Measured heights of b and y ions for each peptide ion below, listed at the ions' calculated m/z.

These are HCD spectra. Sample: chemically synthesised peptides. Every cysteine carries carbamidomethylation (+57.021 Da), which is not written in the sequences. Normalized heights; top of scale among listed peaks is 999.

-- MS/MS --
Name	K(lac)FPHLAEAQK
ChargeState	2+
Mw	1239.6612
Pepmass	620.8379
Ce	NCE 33
1. 147.113   604 [y1]
2. 275.171   98 [y2]
3. 348.192   184 [b2]
4. 348.197   184 [b5^2+]
5. 398.719   257 [y7^2+]
6. 447.246   432 [y8^2+]
7. 475.251   168 [y4]
8. 546.288   196 [y5]
9. 659.372   315 [y6]
10. 796.431   107 [y7]
11. 893.484   999 [y8]
12. 966.504   136 [b8]

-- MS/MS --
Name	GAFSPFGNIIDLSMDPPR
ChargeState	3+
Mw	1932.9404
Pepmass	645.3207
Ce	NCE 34
1. 129.066   41 [b2]
2. 175.119   322 [y1]
3. 272.172   75 [y2]
4. 276.134   83 [b3]
5. 369.224   999 [y3]
6. 484.251   113 [y4]
7. 702.324   114 [y6]
8. 815.408   52 [y7]
9. 891.436   56 [b9]
10. 930.435   149 [y8]
11. 1043.519   81 [y9]

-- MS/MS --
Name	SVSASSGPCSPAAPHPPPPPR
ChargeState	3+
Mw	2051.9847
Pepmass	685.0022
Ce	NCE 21
1. 187.108   210 [b2]
2. 274.140   90 [b3]
3. 330.695   60 [y6^2+]
4. 345.177   90 [b4]
5. 432.209   150 [b5]
6. 447.751   80 [y8^2+]
7. 519.241   70 [b6]
8. 567.314   260 [y11^2+]
9. 576.262   80 [b7]
10. 610.830   140 [y12^2+]
11. 660.383   110 [y6]
12. 690.846   20 [y13^2+]
13. 697.312   30 [b15^2+]
14. 739.372   939 [y14^2+]
15. 767.883   999 [y15^2+]
16. 811.399   739 [y16^2+]
17. 833.346   20 [b9]
18. 854.915   689 [y17^2+]
19. 890.433   160 [y18^2+]
20. 894.494   20 [y8]
21. 920.378   30 [b10]
22. 933.949   430 [y19^2+]

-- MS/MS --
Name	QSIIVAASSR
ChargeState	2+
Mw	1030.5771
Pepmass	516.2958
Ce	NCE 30
1. 175.119   140 [y1]
2. 216.098   180 [b2]
3. 262.151   30 [y2]
4. 295.666   10 [y6^2+]
5. 329.182   200 [b3]
6. 349.183   100 [y3]
7. 352.208   20 [y7^2+]
8. 420.220   270 [y4]
9. 442.266   60 [b4]
10. 491.257   779 [y5]
11. 541.334   20 [b5]
12. 590.326   999 [y6]
13. 703.410   749 [y7]
14. 816.494   200 [y8]
15. 903.526   60 [y9]